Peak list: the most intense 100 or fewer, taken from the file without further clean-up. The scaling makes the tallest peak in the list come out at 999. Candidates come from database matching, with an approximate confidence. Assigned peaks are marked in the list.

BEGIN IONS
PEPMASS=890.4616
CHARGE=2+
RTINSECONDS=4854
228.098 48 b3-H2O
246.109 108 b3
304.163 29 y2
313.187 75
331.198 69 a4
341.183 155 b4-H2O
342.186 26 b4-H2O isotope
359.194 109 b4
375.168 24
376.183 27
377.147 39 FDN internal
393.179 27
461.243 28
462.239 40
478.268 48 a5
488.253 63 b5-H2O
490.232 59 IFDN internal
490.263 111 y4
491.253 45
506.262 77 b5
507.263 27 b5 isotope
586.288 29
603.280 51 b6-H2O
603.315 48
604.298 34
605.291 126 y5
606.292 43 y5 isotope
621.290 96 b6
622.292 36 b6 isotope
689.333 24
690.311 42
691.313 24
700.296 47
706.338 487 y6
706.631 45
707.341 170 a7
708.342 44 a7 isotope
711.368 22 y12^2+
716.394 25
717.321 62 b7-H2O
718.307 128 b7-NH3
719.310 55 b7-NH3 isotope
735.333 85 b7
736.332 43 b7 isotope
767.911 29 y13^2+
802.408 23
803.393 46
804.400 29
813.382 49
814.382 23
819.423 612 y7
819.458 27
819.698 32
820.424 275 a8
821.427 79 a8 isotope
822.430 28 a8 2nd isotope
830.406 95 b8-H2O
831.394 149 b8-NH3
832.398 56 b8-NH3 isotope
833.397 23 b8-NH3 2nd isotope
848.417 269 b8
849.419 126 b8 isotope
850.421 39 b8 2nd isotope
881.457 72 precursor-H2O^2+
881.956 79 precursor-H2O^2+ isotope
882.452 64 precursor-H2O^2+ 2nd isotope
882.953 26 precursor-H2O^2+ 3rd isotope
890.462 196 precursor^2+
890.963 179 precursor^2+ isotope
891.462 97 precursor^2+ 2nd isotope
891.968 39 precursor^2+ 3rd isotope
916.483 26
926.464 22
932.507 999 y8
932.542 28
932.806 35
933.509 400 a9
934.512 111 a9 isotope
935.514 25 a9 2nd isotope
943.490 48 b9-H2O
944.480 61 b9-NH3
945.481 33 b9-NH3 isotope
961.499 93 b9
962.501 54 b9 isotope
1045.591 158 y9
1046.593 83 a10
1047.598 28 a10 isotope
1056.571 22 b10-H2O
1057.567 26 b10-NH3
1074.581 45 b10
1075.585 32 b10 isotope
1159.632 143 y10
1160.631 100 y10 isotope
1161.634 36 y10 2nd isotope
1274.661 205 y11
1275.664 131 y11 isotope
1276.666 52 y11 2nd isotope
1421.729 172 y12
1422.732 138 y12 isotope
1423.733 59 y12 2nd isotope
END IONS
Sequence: SGTIFDNIIITDSVQ[+0.9840]R
Certainty: confident, 99%
Mods: deamidation on Q15; Elemental formula: C77H126N20O28; Cleavages seen: 11 of 15; Order taken from the database: S1-T3, S13-V14, Q15-R16

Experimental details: Species of origin: Adineta vaga. Sample details: material: whole animal soluble protein extract. The protein sample was treated with trypsin for digestion. The instrument was timsTOF Pro.